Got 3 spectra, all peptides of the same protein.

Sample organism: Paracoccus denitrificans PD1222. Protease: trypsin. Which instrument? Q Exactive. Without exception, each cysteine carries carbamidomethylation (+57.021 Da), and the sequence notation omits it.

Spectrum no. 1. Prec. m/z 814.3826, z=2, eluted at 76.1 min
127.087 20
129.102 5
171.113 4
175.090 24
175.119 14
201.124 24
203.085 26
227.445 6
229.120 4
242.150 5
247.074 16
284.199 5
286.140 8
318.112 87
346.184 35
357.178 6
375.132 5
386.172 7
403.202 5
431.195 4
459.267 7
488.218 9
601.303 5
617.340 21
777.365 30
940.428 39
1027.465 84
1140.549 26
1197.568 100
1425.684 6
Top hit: AMDIGLSYCSAIGGGR, 0.99
Ions assigned: 175.119 (y1); 346.184 (y4); 459.267 (y5); 617.340 (y7); 777.365 (y8); 940.428 (y9); 1027.465 (y10); 1140.549 (y11); 1197.568 (y12); 1425.684 (y14); 203.085 (b2); 318.112 (b3); 431.195 (b4); 488.218 (b5); 601.303 (b6); 175.090 (a2); 403.202 (a4); 171.113 (internal IG); 201.124 (internal LS); 229.120 (internal DI); 242.150 (internal AIG); 247.074 (internal MD); 284.199 (internal IGL); 286.140 (internal DIG)

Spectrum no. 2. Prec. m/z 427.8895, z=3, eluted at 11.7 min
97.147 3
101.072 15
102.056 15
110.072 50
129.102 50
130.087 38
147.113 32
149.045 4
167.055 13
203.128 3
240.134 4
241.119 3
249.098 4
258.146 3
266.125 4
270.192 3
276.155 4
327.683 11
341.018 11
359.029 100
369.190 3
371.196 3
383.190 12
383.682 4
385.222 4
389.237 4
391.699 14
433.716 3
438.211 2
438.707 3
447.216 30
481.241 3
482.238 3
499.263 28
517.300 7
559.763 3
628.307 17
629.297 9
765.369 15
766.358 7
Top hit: RINDEHQIEK, 0.99
Ions assigned: 147.113 (y1); 276.155 (y2); 389.237 (y3); 517.300 (y4); 327.683 (y5(2+)); 270.192 (b2); 499.263 (b4); 628.307 (b5); 765.369 (b6); 383.190 (b6(2+)); 447.216 (b7(2+)); 129.102 (y1-H2O); 130.087 (y1-NH3); 258.146 (y2-H2O); 482.238 (b4-NH3); 438.211 (b7-H2O(2+)); 438.707 (b7-NH3(2+)); 559.763 (b9-NH3(2+)); 266.125 (internal HQ); 371.196 (internal QIE); 101.072 (imm Q); 102.056 (imm E); 110.072 (imm H)

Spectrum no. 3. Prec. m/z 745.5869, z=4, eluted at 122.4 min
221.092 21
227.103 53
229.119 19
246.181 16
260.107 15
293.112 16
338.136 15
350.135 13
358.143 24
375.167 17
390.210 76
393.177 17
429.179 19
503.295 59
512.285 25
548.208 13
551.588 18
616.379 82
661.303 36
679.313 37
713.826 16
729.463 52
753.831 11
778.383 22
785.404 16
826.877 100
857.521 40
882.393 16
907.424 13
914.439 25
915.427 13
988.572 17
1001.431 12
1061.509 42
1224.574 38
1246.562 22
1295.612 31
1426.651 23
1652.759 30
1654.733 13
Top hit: MGFETLVEAGYEPEMAYFECLHEVK, 0.99
Ions assigned: 246.181 (y2); 512.285 (y4); 785.404 (y6); 914.439 (y7); 1061.509 (y8); 1224.574 (y9); 1295.612 (y10); 1426.651 (y11); 713.826 (y11(2+)); 1652.759 (y13); 826.877 (y13(2+)); 551.588 (y13(3+)); 679.313 (b6); 778.383 (b7); 907.424 (b8); 882.393 (y14-H2O(2+)); 661.303 (b6-H2O); 221.092 (internal GY); 227.103 (internal EP); 229.119 (internal VE); 293.112 (internal YE); 350.135 (internal GYE); 358.143 (internal PEM); 429.179 (internal PEMA)

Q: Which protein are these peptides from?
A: Ketol-acid reductoisomerase (NADP(+)) (ilvC, A1B2W3).

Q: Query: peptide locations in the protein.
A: AMDIGLSYCSAIGGGR (161-176), MGFETLVEAGYEPEMAYFECLHEVK (209-233), RINDEHQIEK (308-317).

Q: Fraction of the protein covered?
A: 51 of the 340 residues, or 15%.